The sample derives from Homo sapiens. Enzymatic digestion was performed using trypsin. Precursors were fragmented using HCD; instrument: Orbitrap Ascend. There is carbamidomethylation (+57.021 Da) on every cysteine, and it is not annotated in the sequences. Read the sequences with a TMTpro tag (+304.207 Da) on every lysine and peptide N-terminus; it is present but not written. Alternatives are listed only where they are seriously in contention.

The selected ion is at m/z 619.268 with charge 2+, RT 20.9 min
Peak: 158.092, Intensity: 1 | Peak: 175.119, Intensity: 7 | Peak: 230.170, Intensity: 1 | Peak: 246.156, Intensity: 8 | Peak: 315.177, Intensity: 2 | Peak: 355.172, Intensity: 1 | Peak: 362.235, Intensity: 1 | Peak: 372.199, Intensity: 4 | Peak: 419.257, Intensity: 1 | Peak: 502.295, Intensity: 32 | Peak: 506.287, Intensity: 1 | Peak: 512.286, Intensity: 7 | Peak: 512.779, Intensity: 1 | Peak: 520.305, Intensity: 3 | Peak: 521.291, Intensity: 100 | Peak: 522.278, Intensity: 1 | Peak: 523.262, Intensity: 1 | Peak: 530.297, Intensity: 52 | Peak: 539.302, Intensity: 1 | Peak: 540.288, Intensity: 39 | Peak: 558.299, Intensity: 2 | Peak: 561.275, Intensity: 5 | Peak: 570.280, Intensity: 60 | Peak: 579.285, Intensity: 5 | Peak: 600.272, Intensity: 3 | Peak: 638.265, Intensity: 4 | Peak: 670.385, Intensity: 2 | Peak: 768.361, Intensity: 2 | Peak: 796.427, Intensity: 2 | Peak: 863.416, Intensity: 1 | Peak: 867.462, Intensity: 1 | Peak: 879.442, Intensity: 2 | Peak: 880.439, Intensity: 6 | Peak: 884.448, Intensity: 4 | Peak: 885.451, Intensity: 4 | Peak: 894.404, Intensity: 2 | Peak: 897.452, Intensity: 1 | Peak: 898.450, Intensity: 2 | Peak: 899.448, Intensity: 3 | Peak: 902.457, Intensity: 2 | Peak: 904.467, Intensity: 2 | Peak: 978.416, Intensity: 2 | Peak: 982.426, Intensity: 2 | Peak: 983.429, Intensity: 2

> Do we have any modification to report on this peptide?
Modified: yes (phosphorylation on T3 and phosphorylation on S7).

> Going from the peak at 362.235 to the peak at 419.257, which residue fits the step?
Taking the difference yields 57.022, in agreement with glycine (G), residue mass 57.021.

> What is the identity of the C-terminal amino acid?
R = arginine.

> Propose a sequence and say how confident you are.
GGT(ph)PAGS(ph)AR - secure, 99%

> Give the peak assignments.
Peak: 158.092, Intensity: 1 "y1-17" | Peak: 175.119, Intensity: 7 "y1" | Peak: 230.170, Intensity: 1 "?" | Peak: 246.156, Intensity: 8 "y2" | Peak: 315.177, Intensity: 2 "y3-98" | Peak: 355.172, Intensity: 1 "?" | Peak: 362.235, Intensity: 1 "b1" | Peak: 372.199, Intensity: 4 "y4-98" | Peak: 419.257, Intensity: 1 "b2" | Peak: 502.295, Intensity: 32 "b3-98" | Peak: 506.287, Intensity: 1 "?" | Peak: 512.286, Intensity: 7 "?" | Peak: 512.779, Intensity: 1 "?" | Peak: 520.305, Intensity: 3 "?" | Peak: 521.291, Intensity: 100 "?" | Peak: 522.278, Intensity: 1 "?" | Peak: 523.262, Intensity: 1 "?" | Peak: 530.297, Intensity: 52 "?" | Peak: 539.302, Intensity: 1 "?" | Peak: 540.288, Intensity: 39 "y6-98" | Peak: 558.299, Intensity: 2 "?" | Peak: 561.275, Intensity: 5 "?" | Peak: 570.280, Intensity: 60 "p-98^2+" | Peak: 579.285, Intensity: 5 "?" | Peak: 600.272, Intensity: 3 "b3" | Peak: 638.265, Intensity: 4 "y6" | Peak: 670.385, Intensity: 2 "b5-98" | Peak: 768.361, Intensity: 2 "b5" | Peak: 796.427, Intensity: 2 "?" | Peak: 863.416, Intensity: 1 "?" | Peak: 867.462, Intensity: 1 "?" | Peak: 879.442, Intensity: 2 "?" | Peak: 880.439, Intensity: 6 "?" | Peak: 884.448, Intensity: 4 "?" | Peak: 885.451, Intensity: 4 "?" | Peak: 894.404, Intensity: 2 "b7-98" | Peak: 897.452, Intensity: 1 "?" | Peak: 898.450, Intensity: 2 "?" | Peak: 899.448, Intensity: 3 "?" | Peak: 902.457, Intensity: 2 "?" | Peak: 904.467, Intensity: 2 "?" | Peak: 978.416, Intensity: 2 "?" | Peak: 982.426, Intensity: 2 "?" | Peak: 983.429, Intensity: 2 "?"

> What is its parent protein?
Dihydropyrimidinase-related protein 3 (DPYSL3, Q14195), residues 512 to 520.

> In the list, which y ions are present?
y1, y2 and y6.

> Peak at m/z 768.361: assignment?
Peak at m/z 768.361, assigned b5: the first 5 residues (GGTPA), charge 1+.

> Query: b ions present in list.
b1, b2, b3 and b5.